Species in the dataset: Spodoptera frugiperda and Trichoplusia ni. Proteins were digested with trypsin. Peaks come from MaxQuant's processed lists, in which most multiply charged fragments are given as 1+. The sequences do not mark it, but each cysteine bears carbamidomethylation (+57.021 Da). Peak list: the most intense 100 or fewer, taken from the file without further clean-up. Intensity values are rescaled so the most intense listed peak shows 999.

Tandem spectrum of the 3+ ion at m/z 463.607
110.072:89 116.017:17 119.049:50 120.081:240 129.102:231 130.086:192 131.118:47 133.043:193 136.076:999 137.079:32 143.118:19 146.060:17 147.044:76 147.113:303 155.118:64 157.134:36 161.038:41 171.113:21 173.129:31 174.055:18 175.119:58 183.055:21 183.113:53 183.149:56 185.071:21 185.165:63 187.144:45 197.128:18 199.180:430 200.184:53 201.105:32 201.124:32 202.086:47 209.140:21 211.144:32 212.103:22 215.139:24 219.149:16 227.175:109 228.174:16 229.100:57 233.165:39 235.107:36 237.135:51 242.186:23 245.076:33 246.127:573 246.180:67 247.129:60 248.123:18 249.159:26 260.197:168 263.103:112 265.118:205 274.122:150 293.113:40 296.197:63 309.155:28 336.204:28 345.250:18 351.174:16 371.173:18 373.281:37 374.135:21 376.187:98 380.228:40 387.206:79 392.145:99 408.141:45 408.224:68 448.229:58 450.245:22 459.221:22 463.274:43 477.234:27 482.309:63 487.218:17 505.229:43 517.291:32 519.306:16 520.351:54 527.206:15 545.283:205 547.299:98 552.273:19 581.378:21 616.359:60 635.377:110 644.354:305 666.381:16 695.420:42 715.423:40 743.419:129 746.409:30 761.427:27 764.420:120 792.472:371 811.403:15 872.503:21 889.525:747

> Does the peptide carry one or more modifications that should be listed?
Nope.

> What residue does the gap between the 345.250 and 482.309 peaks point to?
The separation is 137.059, consistent with histidine (H) at residue mass 137.059.

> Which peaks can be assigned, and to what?
* 147.11 = y(1)+
* 246.18 = y(2)+
* 345.25 = y(3)+
* 173.13 = y(3)++
* 482.31 = y(4)+
* 581.38 = y(5)+
* 695.42 = y(6)+
* 792.47 = y(7)+
* 889.53 = y(8)+
* 227.18 = b(2)+
* 387.21 = b(3)+
* 129.10 = y(1)-H2O+
* 130.09 = y(1)-NH3+
* 872.50 = y(8)-NH3+
* 199.18 = a(2)+
* 309.16 = int. PPN
* 336.20 = int. VHV
* 351.17 = int. NVH
* 371.17 = int. CLP
* 408.22 = int. PPNV
* 448.23 = int. PNVH
* 450.25 = int. NVHV
* 545.28 = int. PPNVH
* 547.30 = int. PNVHV
* 644.35 = int. PPNVHV
* 110.07 = imm H
* 133.04 = imm C(cam)
* 200.18 = a(2)+ 13C

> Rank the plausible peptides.
  LLCLPPNVHVVK (99%)

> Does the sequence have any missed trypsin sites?
None were missed.

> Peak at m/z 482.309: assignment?
The annotation at m/z 482.309 is y(4)+, which stands for the last 4 residues (HVVK), charge 1+.